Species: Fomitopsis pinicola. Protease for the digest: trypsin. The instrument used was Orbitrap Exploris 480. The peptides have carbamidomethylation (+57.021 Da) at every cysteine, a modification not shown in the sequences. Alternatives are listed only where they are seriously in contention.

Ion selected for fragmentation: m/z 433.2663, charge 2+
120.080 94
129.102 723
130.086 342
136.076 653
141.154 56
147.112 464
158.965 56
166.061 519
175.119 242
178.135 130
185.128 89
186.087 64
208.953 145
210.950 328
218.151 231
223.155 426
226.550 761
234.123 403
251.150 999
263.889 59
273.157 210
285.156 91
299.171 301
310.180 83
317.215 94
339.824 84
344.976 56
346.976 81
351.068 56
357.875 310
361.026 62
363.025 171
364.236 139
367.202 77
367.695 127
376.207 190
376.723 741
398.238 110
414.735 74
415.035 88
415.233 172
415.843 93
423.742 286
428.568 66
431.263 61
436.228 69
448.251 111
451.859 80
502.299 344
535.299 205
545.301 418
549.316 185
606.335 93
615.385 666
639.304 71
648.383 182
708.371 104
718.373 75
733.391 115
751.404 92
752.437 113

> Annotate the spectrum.
147.112  y1
218.151  y2
317.215  y3
431.263  y4
502.299  y5
615.385  y6
752.437  y7
376.723  y7^2
251.150  b2
364.236  b3
549.316  b5
648.383  b6
129.102  y1-H2O
130.086  y1-NH3
223.155  a2
285.156  ANV internal
299.171  LAN internal
398.238  LANV internal
436.228  HLAN internal

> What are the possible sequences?
LHLANVAK, probability 99%